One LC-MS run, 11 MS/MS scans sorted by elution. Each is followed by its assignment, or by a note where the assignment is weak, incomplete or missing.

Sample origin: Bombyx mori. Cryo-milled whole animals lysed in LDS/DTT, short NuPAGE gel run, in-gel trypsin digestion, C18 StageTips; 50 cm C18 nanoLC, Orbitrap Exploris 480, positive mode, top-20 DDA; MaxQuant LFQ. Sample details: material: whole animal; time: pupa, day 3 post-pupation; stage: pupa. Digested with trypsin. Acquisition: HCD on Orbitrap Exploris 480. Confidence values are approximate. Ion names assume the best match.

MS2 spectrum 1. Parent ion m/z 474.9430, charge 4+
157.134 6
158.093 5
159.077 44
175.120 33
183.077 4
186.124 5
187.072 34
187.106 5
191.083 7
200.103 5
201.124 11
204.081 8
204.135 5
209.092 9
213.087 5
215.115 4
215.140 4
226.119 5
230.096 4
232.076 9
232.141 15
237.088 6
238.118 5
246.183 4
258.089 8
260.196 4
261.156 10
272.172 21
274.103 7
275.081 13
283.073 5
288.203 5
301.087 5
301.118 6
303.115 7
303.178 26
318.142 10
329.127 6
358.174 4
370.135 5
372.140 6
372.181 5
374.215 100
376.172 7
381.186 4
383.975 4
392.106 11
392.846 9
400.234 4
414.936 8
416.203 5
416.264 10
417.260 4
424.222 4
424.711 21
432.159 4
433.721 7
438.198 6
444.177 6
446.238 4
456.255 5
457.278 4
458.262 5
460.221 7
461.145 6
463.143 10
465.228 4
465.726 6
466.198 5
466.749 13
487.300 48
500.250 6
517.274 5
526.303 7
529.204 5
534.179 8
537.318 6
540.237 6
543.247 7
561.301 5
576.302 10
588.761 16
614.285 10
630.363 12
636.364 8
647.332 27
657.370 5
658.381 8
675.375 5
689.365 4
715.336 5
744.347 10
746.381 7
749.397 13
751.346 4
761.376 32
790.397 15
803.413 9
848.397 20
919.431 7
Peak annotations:
y1 175.120
y4 543.247
y5 614.285
y6 751.346
y6^2 376.172
y7 848.397
y8 919.431
y8^2 460.221
y9^2 540.237
y10^2 588.761
y10^3 392.846
b2 232.076
b3 392.106
b4 463.143
b5 534.179
y1-17 158.093
a2 204.081
Peptide: C[+57.0215]AC[+57.0215]AAADPC[+57.0215]APHAAHC[+57.0215]R isolated at M+1, probability 99%
Formula: C73H114N28O24S4
Calculated mass: 1894.7444 Da
Order not fixed by the main ion series: C1-A2, A6-D7, A14-C16

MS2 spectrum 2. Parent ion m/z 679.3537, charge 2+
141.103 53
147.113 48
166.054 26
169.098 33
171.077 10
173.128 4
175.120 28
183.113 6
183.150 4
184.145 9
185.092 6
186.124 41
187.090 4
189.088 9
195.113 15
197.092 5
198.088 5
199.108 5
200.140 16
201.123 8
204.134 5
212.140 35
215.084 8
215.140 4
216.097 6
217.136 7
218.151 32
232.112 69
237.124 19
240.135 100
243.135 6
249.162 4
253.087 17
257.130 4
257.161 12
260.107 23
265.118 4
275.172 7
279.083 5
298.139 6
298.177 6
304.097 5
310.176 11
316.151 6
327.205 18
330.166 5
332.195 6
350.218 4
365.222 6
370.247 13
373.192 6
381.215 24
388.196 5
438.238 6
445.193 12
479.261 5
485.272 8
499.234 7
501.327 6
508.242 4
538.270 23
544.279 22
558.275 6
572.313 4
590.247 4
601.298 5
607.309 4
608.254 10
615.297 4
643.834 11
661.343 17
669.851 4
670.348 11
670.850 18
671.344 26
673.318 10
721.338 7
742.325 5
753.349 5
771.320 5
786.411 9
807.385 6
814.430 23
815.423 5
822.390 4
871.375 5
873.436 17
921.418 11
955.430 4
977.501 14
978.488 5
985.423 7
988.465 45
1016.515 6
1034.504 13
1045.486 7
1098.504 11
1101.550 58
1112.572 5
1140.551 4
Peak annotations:
y1 147.113
y2 218.151
y3 381.215
y4 544.279
y5 673.318
y6 786.411
y7 873.436
y8 988.465
y9 1101.550
y10^2 643.834
b2 257.161
b3 370.247
b4 485.272
b5 572.313
b7 814.430
b8 977.501
b9 1140.551
y2-18 200.140
y2-17 201.123
b2-17 240.135
a9 1112.572
precursor-18^2 670.348
precursor-17^2 670.850
int. IDS-18 298.139
int. IDS 316.151
int. SLE 330.166
int. DSLE 445.193
Peptide: AK[+57.0215]IDSLEYYAK, probability 65%; else [+57.0215]-AKIDSLEYYAK, probability 10%
The fragments leave the site open.

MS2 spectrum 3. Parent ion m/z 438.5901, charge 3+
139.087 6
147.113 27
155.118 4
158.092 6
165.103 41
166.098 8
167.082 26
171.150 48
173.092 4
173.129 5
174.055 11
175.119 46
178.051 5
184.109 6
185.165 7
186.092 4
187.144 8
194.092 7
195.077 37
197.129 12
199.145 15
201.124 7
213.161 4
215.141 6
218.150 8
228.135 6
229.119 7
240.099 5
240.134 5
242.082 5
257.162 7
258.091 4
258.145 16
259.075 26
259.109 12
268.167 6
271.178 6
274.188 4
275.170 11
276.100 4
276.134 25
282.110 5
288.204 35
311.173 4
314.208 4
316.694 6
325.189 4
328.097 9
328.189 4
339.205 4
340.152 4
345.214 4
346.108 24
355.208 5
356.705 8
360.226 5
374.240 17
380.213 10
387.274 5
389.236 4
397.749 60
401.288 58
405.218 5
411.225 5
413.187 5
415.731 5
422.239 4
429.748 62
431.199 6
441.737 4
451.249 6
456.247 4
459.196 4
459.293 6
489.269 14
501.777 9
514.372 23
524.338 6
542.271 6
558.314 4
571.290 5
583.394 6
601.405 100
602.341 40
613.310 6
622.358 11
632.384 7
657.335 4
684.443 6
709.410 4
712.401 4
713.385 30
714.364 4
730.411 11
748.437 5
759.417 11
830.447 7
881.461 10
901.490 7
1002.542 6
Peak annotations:
y1 147.113
y2 218.150
y4 360.226
y5 459.293
y6 622.358
y7 759.417
y7^2 380.213
y8 830.447
y8^2 415.731
y9 901.490
y9^2 451.249
y10 1002.542
y10^2 501.777
y11^2 558.314
b2 199.145
y2-17 201.124
y3-18 271.178
a2 171.150
Peptide: VVLTAAHYVAAAK, probability 99%
Formula: C61H100N16O16
Calculated mass: 1312.7503 Da
Protein: Phenoloxidase-activating factor 2 (SPH1, Q8I9N4)
Termini: one end was not made by the enzyme
Order not fixed by the main ion series: none

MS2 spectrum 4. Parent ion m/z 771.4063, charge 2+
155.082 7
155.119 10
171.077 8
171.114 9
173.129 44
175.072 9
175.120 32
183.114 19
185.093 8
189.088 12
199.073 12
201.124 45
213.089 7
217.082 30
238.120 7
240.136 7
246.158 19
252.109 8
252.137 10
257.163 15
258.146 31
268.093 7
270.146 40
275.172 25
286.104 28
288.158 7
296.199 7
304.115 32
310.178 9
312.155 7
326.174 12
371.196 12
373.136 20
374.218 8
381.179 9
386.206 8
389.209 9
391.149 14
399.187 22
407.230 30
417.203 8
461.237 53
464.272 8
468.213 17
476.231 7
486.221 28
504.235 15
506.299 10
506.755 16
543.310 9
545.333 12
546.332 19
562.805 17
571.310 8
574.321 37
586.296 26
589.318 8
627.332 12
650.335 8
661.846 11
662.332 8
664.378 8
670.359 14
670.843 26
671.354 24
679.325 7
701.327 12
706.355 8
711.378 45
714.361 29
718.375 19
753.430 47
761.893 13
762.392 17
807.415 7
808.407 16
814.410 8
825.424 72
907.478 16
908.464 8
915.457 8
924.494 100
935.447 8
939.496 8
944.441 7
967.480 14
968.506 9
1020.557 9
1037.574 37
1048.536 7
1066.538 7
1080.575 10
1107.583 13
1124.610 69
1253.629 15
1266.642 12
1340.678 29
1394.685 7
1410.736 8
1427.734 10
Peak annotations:
y2 275.172
y4 461.237
y5 574.321
y6 711.378
y7 825.424
y8 924.494
y9 1037.574
y10 1124.610
y10^2 562.805
y11 1253.629
y11^2 627.332
y12 1340.678
y12^2 670.843
y13 1427.734
y13^2 714.361
b2 201.124
b3 288.158
b4 417.203
b5 504.235
b9 967.480
b10 1080.575
b12 1266.642
b13 1394.685
y2-18 257.163
y2-17 258.146
y3-18 386.206
y7-18 807.415
y7-17 808.407
y8-17 907.478
y9-17 1020.557
y10-17 1107.583
y12-18^2 661.846
y12-17^2 662.332
b2-18 183.114
b3-18 270.146
b4-18 399.187
b5-18 486.221
a2 173.129
a9 939.496
precursor-18^2 761.893
precursor-17^2 762.392
int. LG 171.114
int. SS 175.072
int. SE-28 189.088
int. SE-18 199.073
int. SE 217.082
int. NH 252.109
int. SSE-18 286.104
int. SSE 304.115
int. SSES 391.149
Peptide: LSSESIVNHLGEQK isolated at M+1, probability 99%
Formula: C65H109N19O24
Calculated mass: 1539.7893 Da
Protein: Phosphomannomutase (101737280, A0A8R2AK13)
Order not fixed by the main ion series: G11-E12

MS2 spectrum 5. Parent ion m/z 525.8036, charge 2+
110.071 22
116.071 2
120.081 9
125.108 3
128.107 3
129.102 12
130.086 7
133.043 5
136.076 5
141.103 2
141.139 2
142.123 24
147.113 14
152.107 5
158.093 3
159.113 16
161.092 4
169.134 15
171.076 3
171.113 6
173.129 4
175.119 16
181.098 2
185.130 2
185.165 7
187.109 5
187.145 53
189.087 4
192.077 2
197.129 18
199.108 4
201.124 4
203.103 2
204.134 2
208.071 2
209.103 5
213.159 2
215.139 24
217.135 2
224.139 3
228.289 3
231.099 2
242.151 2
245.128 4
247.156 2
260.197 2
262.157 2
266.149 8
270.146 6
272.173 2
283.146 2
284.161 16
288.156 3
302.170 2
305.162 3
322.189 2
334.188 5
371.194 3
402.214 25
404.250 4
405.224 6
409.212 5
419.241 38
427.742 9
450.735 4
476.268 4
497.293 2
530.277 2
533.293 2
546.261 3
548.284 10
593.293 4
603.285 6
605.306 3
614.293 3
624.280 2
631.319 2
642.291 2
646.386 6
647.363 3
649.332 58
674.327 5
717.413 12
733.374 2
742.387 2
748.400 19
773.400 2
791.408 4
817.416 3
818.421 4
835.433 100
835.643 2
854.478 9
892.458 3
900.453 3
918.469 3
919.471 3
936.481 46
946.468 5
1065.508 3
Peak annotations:
y1 147.113
y2 260.197
y4 404.250
y5 533.293
y6 646.386
y7 717.413
y8 854.478
y8^2 427.742
b2 197.129
b3 334.188
b4 405.224
b8 791.408
y1-18 129.102
y1-17 130.086
b8-18 773.400
a2 169.134
immonium H 110.071
Peptide: [+26.0157]-VAHALESGLK, probability 50%

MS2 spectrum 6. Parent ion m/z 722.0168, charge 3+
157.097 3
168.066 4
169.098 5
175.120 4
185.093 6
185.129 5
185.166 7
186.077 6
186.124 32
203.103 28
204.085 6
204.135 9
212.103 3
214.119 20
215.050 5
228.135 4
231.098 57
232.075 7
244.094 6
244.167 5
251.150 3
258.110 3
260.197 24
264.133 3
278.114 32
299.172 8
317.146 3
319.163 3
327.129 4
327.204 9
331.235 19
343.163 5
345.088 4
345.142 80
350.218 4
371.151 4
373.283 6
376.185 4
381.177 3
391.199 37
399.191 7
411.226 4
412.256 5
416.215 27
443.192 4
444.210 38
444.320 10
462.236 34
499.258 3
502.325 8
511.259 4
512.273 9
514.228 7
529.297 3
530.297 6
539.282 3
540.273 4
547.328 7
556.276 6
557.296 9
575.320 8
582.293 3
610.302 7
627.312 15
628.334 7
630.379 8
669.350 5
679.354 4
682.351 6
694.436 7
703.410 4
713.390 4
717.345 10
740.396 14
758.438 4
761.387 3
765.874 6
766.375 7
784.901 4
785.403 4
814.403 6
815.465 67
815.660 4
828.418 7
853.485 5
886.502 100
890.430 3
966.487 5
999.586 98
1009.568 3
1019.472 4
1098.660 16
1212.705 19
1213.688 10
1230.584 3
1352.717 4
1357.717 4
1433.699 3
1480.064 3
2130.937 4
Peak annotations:
y1 175.120
y6 761.387
y7 890.430
y8 1019.472
y11 1357.717
y11^2 679.354
y13^2 784.901
y14^2 828.418
y16^2 966.487
b2 232.075
a2 204.085
y13^2 M+1 785.403
Peptide: AC[+57.0215]YLSPNPLKEETLENER isolated at M+1, probability 60%

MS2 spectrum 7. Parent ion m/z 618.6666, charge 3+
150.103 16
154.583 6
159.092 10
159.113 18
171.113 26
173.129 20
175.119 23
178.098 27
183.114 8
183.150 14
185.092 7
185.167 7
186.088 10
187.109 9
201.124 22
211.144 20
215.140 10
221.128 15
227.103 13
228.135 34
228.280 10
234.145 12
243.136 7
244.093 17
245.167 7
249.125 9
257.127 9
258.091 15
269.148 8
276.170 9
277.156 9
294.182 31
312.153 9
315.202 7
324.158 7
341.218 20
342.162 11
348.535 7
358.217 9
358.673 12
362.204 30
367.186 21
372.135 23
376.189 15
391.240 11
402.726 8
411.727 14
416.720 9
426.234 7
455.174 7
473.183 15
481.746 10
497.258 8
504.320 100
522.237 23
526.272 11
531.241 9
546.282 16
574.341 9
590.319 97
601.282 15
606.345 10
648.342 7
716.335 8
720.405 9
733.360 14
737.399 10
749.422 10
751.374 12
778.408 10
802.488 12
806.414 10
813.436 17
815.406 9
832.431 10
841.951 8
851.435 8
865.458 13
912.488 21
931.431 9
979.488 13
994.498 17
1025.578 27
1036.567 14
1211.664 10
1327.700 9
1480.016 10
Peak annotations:
y2 234.145
y7 813.436
y8 912.488
y9 1025.578
y11 1211.664
y11^2 606.345
y13^2 720.405
y16^2 841.951
b2 171.113
b3 228.135
y3-18 315.202
Peptide: GLGGELDSVLVNHQTVSK isolated at M+1, probability 90%
Formula: C79H133N23O28
Calculated mass: 1851.9690 Da
Order not fixed by the main ion series: G1-L2, G4-E5, L6-D7, S8-V9, N12-V16, S17-K18

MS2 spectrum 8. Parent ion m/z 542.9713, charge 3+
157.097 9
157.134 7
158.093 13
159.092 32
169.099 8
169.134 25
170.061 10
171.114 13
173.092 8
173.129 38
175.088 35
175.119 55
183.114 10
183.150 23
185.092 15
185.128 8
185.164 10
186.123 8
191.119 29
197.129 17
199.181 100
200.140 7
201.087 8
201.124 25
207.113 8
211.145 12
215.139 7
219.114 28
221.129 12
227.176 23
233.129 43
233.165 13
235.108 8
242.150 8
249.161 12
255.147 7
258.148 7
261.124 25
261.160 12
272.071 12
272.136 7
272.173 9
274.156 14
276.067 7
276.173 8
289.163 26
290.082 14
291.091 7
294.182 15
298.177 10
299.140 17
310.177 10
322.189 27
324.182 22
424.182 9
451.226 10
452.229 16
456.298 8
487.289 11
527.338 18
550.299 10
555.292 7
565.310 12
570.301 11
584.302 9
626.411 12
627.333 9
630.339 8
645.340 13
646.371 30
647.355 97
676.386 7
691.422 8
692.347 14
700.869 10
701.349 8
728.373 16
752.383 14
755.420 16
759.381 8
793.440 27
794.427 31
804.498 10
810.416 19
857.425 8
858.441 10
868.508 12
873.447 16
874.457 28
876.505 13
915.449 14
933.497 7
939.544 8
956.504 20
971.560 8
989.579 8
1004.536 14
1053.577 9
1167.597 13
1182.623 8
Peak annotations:
y2 310.177
y4 570.301
y5 755.420
y6 868.508
y7 939.544
y8 1053.577
y9 1182.623
y10^2 627.333
y11^2 700.869
b2 227.176
y6-64 804.498
y8-64 989.579
y11-17^2 692.347
a2 199.181
Peptide: LIFAENAIK[+57.0215]LM[+15.9949]YK, probability 40%

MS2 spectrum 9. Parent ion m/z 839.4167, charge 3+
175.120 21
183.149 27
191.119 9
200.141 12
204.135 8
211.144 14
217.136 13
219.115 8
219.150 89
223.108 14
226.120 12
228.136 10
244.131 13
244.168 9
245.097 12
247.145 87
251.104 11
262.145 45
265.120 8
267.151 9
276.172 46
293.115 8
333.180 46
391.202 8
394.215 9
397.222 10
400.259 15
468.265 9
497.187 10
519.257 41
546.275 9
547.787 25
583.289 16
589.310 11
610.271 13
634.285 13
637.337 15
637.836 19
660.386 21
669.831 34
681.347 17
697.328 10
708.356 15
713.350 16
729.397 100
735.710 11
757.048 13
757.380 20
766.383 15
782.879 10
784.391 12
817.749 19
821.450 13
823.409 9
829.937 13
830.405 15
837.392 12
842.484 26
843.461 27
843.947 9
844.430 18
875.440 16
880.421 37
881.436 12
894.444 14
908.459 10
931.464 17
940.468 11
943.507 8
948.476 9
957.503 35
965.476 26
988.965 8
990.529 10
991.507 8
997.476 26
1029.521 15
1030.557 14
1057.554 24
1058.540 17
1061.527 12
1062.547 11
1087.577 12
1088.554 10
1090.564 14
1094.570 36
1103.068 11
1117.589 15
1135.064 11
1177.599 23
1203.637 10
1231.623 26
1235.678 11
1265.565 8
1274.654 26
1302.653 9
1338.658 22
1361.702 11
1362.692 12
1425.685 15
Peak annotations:
y2 262.145
y3 333.180
y4 519.257
y6 729.397
y7 842.484
y8 957.503
y9 1094.570
y9^2 547.787
y11 1338.658
y11^2 669.831
y12 1425.685
y12^2 713.350
y16^2 875.440
y18^2 997.476
y19^2 1061.527
y20^2 1135.064
b2 247.145
b3 394.215
b5 637.337
b6 766.383
b7 823.409
b8 880.421
b10 1090.564
b11 1177.599
b11^2 589.310
b12 1274.654
b12^2 637.836
b15^2 837.392
y2-18 244.131
y8-17 940.468
y12-64 1361.702
y12-64^2 681.347
y17-17^2 931.464
y18-64^2 965.476
y18-17^2 988.965
y19-64^2 1029.521
a2 219.150
int. PI-28 183.149
int. PI 211.144
int. PM[+15.9949] 245.097
int. FK 276.172
int. FKD 391.202
int. PLWA 468.265
int. PM[+15.9949]HD 497.187
int. PLWAD 583.289
int. PM[+15.9949]HDI 610.271
Peptide: VFFKDEGGPISPM[+15.9949]HDIPLWADK isolated at M+1, probability 95%
Formula: C117H171N27O33S
Calculated mass: 2514.2253 Da
Order not fixed by the main ion series: V1-F2, P9-I10, P17-L18, D21-K22

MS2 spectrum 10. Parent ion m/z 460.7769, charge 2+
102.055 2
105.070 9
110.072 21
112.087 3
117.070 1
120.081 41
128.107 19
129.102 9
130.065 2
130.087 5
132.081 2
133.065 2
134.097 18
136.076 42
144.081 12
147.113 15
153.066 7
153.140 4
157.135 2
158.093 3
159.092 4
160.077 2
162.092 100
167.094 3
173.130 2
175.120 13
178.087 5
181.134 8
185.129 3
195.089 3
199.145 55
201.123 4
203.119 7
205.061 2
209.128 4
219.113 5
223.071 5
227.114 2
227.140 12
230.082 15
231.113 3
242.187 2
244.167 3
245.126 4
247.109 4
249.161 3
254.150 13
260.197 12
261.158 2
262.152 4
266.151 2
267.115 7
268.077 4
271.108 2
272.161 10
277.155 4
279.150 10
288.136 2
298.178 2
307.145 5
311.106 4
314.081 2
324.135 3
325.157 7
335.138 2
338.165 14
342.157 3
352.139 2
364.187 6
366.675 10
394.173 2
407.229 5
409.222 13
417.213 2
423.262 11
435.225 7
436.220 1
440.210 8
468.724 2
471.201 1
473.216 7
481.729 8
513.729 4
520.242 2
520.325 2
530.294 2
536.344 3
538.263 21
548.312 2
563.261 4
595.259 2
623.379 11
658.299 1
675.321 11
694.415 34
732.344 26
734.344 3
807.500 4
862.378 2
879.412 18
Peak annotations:
y1 147.113
y2 260.197
y3 423.262
y4 536.344
y5 623.379
y6 694.415
y7 807.500
b2 227.140
b3 298.178
y1-18 129.102
y1-17 130.087
y2-18 242.187
b2-18 209.128
a2 199.145
int. LAS-18 254.150
int. LAS 272.161
int. SLY 364.187
int. ASLY 435.225
immonium Y 136.076
Peptide: [+42.0106]-ALASLYLK, probability 85%
Formula: C44H73N9O12
Calculated mass: 919.5379 Da
Order not fixed by the main ion series: none

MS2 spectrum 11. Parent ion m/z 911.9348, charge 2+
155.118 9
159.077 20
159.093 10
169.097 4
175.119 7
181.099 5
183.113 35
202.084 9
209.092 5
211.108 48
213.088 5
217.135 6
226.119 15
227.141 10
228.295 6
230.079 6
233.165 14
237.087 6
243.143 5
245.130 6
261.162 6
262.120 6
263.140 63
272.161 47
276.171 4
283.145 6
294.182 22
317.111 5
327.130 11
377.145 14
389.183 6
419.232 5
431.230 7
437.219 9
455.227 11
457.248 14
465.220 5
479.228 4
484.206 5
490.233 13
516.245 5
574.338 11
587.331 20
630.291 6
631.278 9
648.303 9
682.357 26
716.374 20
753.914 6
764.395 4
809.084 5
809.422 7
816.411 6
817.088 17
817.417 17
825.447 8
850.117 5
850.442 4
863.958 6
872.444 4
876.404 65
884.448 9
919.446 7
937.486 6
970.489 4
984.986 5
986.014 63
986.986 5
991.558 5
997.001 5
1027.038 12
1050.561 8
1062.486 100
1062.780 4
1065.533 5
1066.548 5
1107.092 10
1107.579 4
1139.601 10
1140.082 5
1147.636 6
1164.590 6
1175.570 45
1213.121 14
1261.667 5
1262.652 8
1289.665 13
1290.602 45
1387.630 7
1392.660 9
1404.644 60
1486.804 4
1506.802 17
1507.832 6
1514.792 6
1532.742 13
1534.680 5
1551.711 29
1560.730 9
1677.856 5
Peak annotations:
y2 263.140
y4 431.230
y5 587.331
y6 716.374
y7 876.404
y8 1062.486
y9 1175.570
y10 1290.602
y11 1404.644
y12 1551.711
b2 159.077
b3 272.161
b4 419.232
b6 648.303
b13 1560.730
y2-18 245.130
y12-17 1534.680
b5-17 516.245
b6-18 630.291
b6-17 631.278
a13 1532.742
int. PA 169.097
int. ND-28 202.084
int. ND 230.079
int. LF-28 233.165
int. LF 261.162
int. FN 262.120
int. FND 377.145
int. LFND 490.233
immonium W 159.093
Peptide: SALFNDLWC[+57.0215]ERPAPF, probability 99%
Formula: C84H119N21O23S
Calculated mass: 1821.8508 Da
Protein: C-type lectin domain-containing protein (101736745, A0A8R2AI98)
Termini: one end was not made by the enzyme
Order not fixed by the main ion series: S1-A2, P12-A13, P14-F15